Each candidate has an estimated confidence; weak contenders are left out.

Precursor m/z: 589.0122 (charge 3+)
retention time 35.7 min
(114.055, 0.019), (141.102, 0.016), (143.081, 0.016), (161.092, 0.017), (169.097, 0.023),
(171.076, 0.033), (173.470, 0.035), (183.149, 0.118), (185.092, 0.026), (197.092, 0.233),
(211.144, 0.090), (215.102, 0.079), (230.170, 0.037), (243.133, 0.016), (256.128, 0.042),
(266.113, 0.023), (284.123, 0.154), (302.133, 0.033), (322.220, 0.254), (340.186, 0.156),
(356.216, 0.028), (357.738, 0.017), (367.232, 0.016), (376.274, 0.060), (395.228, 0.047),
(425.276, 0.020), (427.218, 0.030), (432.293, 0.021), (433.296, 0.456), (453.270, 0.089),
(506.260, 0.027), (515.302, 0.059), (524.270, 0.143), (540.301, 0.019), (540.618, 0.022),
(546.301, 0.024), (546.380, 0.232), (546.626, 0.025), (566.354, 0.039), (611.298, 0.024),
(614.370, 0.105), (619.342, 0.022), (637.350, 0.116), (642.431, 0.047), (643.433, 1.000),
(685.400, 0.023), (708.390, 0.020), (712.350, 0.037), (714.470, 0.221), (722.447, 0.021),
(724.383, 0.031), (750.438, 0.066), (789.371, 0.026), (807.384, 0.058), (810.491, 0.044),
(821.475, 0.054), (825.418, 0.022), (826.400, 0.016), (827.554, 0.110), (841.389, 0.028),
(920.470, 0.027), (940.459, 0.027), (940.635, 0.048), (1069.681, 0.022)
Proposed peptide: [Acetyl]-ATSPSPLEILAPLGK[TMT6plex], 99%
Elemental formula: C78[13C]4H138N17[15N]O24
Precursor mass error: -5.0 ppm
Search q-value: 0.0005
Species: Chaetomium thermophilum
Neutral mass: 1764.015 Da
What each peak is:
(114.055, 0.019) b1, (141.102, 0.016) int(AP-CO), (143.081, 0.016) ?, (161.092, 0.017) ?, (169.097, 0.023) int(AP),
(171.076, 0.033) ?, (173.470, 0.035) ?, (183.149, 0.118) int(PL-CO), (185.092, 0.026) int(SP), (197.092, 0.233) b2-H2O,
(211.144, 0.090) int(PL), (215.102, 0.079) b2, (230.170, 0.037) cleaved tag, (243.133, 0.016) int(LE), (256.128, 0.042) ?,
(266.113, 0.023) ?, (284.123, 0.154) b3-H2O, (302.133, 0.033) b3, (322.220, 0.254) y4++, (340.186, 0.156) int(PLE),
(356.216, 0.028) int(LEI), (357.738, 0.017) y5++, (367.232, 0.016) ?, (376.274, 0.060) y1, (395.228, 0.047) int(PSPL),
(425.276, 0.020) ?, (427.218, 0.030) int(SPLE), (432.293, 0.021) ?, (433.296, 0.456) y2, (453.270, 0.089) int(PLEI),
(506.260, 0.027) ?, (515.302, 0.059) ?, (524.270, 0.143) int(PSPLE), (540.301, 0.019) ?, (540.618, 0.022) ?,
(546.301, 0.024) ?, (546.380, 0.232) y3, (546.626, 0.025) ?, (566.354, 0.039) int(PLEIL), (611.298, 0.024) ?,
(614.370, 0.105) ?, (619.342, 0.022) ?, (637.350, 0.116) int(PSPLEI), (642.431, 0.047) ?, (643.433, 1.000) y4,
(685.400, 0.023) ?, (708.390, 0.020) ?, (712.350, 0.037) ?, (714.470, 0.221) y5, (722.447, 0.021) ?,
(724.383, 0.031) ?, (750.438, 0.066) ?, (789.371, 0.026) ?, (807.384, 0.058) b8-H2O, (810.491, 0.044) ?,
(821.475, 0.054) ?, (825.418, 0.022) ?, (826.400, 0.016) ?, (827.554, 0.110) y6, (841.389, 0.028) ?,
(920.470, 0.027) b9-H2O, (940.459, 0.027) ?, (940.635, 0.048) y7, (1069.681, 0.022) y8

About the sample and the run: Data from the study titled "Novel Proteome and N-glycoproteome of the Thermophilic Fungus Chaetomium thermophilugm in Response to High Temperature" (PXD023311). The material is from Thermochaetoides thermophila. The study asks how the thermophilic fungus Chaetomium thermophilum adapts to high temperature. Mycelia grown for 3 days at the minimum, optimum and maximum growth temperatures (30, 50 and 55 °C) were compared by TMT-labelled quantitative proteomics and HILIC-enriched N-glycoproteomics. The sample: strain: CGMCC 3.17990; material: mycelium; medium: CCM medium; time: 3 days growth; temperature: 30, 50 and 55 °C mixed in one TMT set; fraction: 12. The proteins had been digested by trypsin. Instrument: Q Exactive Plus (fragmentation by HCD).